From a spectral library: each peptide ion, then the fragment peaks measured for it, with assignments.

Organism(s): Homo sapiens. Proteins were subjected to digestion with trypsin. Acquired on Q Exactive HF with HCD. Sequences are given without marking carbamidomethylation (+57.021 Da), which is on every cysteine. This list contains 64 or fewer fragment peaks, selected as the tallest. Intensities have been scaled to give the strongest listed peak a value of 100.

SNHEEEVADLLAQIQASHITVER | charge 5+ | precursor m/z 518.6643
183.150;16, 185.164;6, 187.108;18, 187.144;3, 199.178;3, 200.102;6, 201.122;7, 211.143;8, 213.159;5, 214.154;4,
219.638;5, 220.543;7, 227.173;4, 228.132;3, 239.094;4, 242.148;4, 245.075;11, 257.159;12, 259.150;6, 274.187;100,
281.049;12, 294.181;5, 299.062;25, 300.157;4, 303.178;6, 344.143;5, 359.027;7, 368.187;4, 369.213;6, 375.224;6,
381.215;3, 403.229;40 (y3), 415.034;16, 466.263;4, 486.276;4 (y4-H2O), 488.305;8, 500.234;5, 501.229;16, 504.275;12 (y4), 511.770;5 (y9-H2O(2+)),
512.266;8 (y9-NH3(2+)), 520.780;4 (y9(2+)), 577.317;8 (y10(2+)), 597.220;3 (b5), 601.388;7, 611.346;5, 612.337;4, 617.361;7 (y5), 712.362;4, 726.267;12 (b6),
735.361;4, 761.419;10, 766.418;4, 824.432;3 (y7-NH3), 825.316;5, 841.456;7 (y7), 879.507;5, 889.443;4, 912.486;13 (y8), 971.548;6,
1011.393;13 (b9), 1040.549;5 (y9), 1124.473;5 (b10), 1129.628;5
Confidence: 99%